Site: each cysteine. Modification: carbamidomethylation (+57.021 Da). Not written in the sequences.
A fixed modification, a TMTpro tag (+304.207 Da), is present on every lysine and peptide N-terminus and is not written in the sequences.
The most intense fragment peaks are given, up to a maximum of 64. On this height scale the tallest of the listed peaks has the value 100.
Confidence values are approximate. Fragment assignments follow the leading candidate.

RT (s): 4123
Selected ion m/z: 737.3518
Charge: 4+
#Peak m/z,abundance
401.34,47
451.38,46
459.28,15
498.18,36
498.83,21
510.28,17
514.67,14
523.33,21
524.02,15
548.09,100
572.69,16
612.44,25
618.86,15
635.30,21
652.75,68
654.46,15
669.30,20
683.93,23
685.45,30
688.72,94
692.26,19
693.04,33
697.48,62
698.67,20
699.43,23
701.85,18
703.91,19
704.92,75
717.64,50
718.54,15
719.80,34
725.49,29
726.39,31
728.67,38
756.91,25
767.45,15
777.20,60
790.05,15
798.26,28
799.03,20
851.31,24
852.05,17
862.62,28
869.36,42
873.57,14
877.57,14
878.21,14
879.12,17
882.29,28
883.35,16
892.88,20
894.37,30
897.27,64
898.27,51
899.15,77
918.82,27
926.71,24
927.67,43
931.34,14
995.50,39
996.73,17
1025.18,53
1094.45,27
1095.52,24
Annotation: 451.38 y1; 459.28 y5++; 635.30 y3; 654.46 y8++; 767.45 b4; 777.20 b11++; 798.26 y11++; 862.62 y12++; 882.29 b5; 883.35 b5 M+1; 995.50 b6; 1094.45 b7
Interpretation: EFGEDLVEQNSSYVQDS[+79.9663]PSK [strong]
PTMs: phosphorylation on S17
Molecular formula: C112[13C]14H195N26[15N]4O48P
Calculated mass: 2945.3829 Da
Explained intensity: 17%
Source protein: mRNA cap guanine-N(7) methyltransferase (Rnmt, Q9D0L8)
Location: 48-67
Protein's organism: Mus musculus
Precursor neutral mass: 2945.378 Da
Residues the ladder does not order: E1-E4, N10-S11, Y13-Q15, D16-S17, P18-S19

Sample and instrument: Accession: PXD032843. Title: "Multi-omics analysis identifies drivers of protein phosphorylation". The origin of the sample is Mus musculus. The peptides come from proteins digested with trypsin. Note that fragmentation was by CID. Fragment m/z values are accurate only to about 0.5.